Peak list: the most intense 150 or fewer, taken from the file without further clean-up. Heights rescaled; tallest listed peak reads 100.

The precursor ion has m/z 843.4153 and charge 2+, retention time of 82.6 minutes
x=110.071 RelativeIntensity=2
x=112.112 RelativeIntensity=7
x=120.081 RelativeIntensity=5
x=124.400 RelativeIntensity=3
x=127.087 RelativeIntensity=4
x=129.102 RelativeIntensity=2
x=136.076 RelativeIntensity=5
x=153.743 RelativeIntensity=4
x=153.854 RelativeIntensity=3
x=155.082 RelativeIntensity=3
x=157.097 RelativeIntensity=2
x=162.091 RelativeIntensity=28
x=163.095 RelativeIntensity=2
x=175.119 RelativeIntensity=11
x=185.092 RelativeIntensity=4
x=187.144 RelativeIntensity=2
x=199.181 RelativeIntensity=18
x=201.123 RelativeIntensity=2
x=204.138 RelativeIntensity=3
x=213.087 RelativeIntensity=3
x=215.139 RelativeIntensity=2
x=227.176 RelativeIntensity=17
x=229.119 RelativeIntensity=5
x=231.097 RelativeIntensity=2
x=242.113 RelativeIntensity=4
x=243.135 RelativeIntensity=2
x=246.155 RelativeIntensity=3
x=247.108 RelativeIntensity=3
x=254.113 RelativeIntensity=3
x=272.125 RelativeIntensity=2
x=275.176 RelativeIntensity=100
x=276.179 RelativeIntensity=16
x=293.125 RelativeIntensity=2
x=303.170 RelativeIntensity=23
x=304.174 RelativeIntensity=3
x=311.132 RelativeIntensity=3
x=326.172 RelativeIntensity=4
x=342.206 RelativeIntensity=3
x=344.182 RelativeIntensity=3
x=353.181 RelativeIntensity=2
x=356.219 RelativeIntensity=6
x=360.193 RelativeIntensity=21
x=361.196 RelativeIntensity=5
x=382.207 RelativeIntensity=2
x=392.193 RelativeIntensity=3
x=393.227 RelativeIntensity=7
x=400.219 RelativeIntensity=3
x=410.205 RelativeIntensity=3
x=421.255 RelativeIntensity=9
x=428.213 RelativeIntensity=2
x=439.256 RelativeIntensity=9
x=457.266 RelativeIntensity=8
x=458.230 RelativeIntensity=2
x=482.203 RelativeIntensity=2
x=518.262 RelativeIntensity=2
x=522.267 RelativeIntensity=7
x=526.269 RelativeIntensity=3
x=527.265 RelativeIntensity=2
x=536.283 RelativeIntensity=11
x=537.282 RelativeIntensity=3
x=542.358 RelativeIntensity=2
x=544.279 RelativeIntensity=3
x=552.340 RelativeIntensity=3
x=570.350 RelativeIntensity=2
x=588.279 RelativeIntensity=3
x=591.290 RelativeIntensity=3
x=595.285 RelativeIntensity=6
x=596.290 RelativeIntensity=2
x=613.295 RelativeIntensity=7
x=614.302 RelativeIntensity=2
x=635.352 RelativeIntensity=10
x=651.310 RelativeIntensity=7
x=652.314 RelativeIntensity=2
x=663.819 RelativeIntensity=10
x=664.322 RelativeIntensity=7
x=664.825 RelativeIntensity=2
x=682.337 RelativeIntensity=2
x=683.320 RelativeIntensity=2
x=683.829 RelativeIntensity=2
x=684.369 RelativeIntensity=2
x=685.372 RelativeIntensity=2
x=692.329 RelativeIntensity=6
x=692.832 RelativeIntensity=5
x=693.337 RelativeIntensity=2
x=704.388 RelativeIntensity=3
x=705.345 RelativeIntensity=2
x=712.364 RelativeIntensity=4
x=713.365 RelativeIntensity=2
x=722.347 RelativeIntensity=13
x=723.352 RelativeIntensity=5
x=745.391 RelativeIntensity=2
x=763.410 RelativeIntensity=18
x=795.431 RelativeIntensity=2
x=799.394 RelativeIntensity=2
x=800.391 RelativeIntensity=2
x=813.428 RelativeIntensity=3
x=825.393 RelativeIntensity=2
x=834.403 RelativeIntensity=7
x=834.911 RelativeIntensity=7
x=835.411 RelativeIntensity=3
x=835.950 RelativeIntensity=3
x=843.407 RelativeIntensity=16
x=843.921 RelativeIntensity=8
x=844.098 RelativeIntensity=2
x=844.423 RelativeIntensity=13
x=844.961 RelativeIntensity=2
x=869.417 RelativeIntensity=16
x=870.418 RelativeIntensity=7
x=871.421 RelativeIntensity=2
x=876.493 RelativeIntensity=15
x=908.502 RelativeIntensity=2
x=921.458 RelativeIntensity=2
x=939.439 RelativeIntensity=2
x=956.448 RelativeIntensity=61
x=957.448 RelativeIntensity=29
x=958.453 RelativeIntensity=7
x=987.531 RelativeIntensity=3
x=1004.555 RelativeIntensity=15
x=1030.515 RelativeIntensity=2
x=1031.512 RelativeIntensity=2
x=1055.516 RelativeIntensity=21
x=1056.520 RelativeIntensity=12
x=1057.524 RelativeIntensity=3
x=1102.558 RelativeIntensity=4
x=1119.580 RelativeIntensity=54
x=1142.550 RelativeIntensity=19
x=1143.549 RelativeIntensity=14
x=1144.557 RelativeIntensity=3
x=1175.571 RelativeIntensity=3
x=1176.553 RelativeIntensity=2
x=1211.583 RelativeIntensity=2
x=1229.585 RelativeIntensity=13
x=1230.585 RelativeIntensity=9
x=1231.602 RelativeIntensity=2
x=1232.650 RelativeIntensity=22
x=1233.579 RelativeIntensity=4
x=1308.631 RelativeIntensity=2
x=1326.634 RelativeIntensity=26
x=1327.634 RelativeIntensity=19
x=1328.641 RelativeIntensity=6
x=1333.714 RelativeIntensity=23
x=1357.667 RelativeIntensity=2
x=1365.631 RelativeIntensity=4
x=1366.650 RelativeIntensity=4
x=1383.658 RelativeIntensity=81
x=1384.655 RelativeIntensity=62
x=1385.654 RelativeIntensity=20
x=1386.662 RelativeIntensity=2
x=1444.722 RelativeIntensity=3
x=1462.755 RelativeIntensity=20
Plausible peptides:
1) [Delta:H(2)C(2)]-LYGPSSVSFADDFVR, probability 60%
2) something unlisted, probability 40%
Measured neutral mass: 1684.816 Da
Peak assignments:
112.112 → a(1)
120.081 → immonium F
127.087 → internal-GP-CO
136.076 → immonium Y
155.082 → internal-GP
157.097 → internal-PS-CO
175.119 → y(1)
185.092 → internal-PS
242.113 → internal-GPS
254.113 → internal-PSS-H2O
272.125 → internal-PSS
275.176 → a(2)
276.179 → a(2) M+1
303.170 → b(2)
304.174 → b(2) M+1
360.193 → b(3)
361.196 → b(3) M+1
421.255 → y(3)
526.269 → b(5)-H2O
536.283 → y(4)
537.282 → y(4) M+1
544.279 → b(5)
613.295 → b(6)-H2O
614.302 → b(6)-H2O M+1
651.310 → y(5)
652.314 → y(5) M+1
663.819 → y(12)²⁺
664.322 → y(12)²⁺ M+1
664.825 → y(12)²⁺ M+2
683.320 → y(13)-H2O²⁺
692.329 → y(13)²⁺
692.832 → y(13)²⁺ M+1
693.337 → y(13)²⁺ M+2
712.364 → b(7)-H2O
713.365 → b(7)-H2O M+1
722.347 → y(6)
723.352 → y(6) M+1
799.394 → b(8)-H2O
800.391 → b(8)-H2O M+1
834.403 → p-H2O²⁺
834.911 → p-H2O²⁺ M+1
835.411 → p-H2O²⁺ M+2
843.407 → p²⁺
869.417 → y(7)
870.418 → y(7) M+1
871.421 → y(7) M+2
956.448 → y(8)
957.448 → y(8) M+1
958.453 → y(8) M+2
1055.516 → y(9)
1056.520 → y(9) M+1
1057.524 → y(9) M+2
1142.550 → y(10)
1143.549 → y(10) M+1
1144.557 → y(10) M+2
1229.585 → y(11)
1230.585 → y(11) M+1
1308.631 → y(12)-H2O
1326.634 → y(12)
1327.634 → y(12) M+1
1328.641 → y(12) M+2
1383.658 → y(13)
1384.655 → y(13) M+1
1385.654 → y(13) M+2
1386.662 → y(13) M+3

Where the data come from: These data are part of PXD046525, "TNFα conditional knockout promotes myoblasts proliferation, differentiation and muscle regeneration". The sample material stems from Mus musculus. Conditions of this sample: material: primary myoblasts; genotype: floxed control (Tnf flox); time: 2 days differentiation; extract: nuclear protein fraction. Proteolysis: trypsin. The measurements used Orbitrap Exploris 480 as the mass spectrometer and HCD for fragmentation.